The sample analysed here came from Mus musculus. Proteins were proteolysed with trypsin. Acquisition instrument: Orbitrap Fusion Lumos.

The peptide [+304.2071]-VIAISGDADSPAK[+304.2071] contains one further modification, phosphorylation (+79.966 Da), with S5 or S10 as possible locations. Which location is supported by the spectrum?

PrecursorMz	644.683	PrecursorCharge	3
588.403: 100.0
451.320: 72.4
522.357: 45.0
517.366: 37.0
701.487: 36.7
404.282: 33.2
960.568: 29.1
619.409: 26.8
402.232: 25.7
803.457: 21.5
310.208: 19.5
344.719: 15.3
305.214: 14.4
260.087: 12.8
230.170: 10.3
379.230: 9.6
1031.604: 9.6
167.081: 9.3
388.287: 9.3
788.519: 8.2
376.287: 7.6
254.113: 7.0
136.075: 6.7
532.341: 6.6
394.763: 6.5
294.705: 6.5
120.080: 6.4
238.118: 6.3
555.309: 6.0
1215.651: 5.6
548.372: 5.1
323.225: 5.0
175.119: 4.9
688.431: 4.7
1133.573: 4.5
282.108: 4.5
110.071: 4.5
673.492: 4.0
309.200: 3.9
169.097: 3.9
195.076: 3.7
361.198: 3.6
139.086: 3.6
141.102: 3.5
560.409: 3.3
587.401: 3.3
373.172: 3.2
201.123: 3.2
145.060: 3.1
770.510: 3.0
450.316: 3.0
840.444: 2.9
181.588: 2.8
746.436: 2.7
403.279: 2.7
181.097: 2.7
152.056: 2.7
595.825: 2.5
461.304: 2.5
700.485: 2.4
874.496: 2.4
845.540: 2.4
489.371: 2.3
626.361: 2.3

[+304.2071]-VIAISGDADS[+79.9663]PAK[+304.2071], with S10 as the site. What is seen for b5 at 788.519, b7 at 960.568 and b8 at 1031.604 fits S10 and does not fit S5.

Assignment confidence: very high
Marked peaks: 451.320: y1 | 522.357: y2 | 619.409: y3 | 310.208: y3²⁺ | 404.282: b1 | 517.366: b2 | 588.403: b3 | 701.487: b4 | 788.519: b5 | 845.540: b6 | 960.568: b7 | 1031.604: b8 | 688.431: y4-H3PO4 | 344.719: y4-H3PO4²⁺ | 803.457: y5-H3PO4 | 402.232: y5-H3PO4²⁺ | 874.496: y6-H3PO4 | 1133.573: y9-H3PO4 | 770.510: b5-H2O | 1215.651: b10-H3PO4 | 376.287: a1 | 489.371: a2 | 560.409: a3 | 673.492: a4 | 141.102: PA-CO internal | 145.060: SG internal | 169.097: PA internal | 201.123: IS internal | 260.087: SGD internal | 373.172: ISGD internal | 305.214: cleaved tag